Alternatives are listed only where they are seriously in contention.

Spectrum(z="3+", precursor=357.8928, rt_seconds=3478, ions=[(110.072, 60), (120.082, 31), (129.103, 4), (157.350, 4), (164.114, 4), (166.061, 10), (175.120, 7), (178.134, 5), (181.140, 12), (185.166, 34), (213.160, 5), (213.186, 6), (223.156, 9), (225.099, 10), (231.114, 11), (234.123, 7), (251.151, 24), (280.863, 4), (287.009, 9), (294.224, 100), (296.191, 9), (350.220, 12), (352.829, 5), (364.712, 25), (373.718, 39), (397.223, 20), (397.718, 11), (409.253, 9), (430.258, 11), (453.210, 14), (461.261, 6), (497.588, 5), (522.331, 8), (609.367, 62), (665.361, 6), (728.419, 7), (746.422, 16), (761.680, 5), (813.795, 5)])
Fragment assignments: imm. H at 110.07; y1-NH3 at 164.11; y1 at 181.14; a2 at 185.17; b2 at 213.16; internal-LH-CO at 223.16; internal-HS at 225.10; internal-LH at 251.15; y2 at 294.22; internal-VLH at 350.22; y6-H2O++ at 364.71; y6++ at 373.72; y3 at 409.25; y7++ at 430.26; internal-HSLD at 453.21; y4 at 522.33; y5 at 609.37; y6-H2O at 728.42; y6 at 746.42
Best hit: IVLHSLDLR(+6) (confident)
Theoretical neutral mass: 1070.6544 Da | Precursor mass error: +2.1 ppm | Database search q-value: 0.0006 | Protein match: tRNA (guanine(26)-N(2))-dimethyltransferase (TRMT1, Q9NXH9) | Location: 294-302 | Organism: Homo sapiens | Order not shown by the fragments: I1-V2

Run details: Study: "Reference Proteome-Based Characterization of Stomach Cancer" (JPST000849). The sample under study is from Homo sapiens. Sample details: strain: SNU-16; material: cells; health: stomach cancer; fraction: fraction 6. Protease used: trypsin. These are HCD spectra acquired on Q Exactive.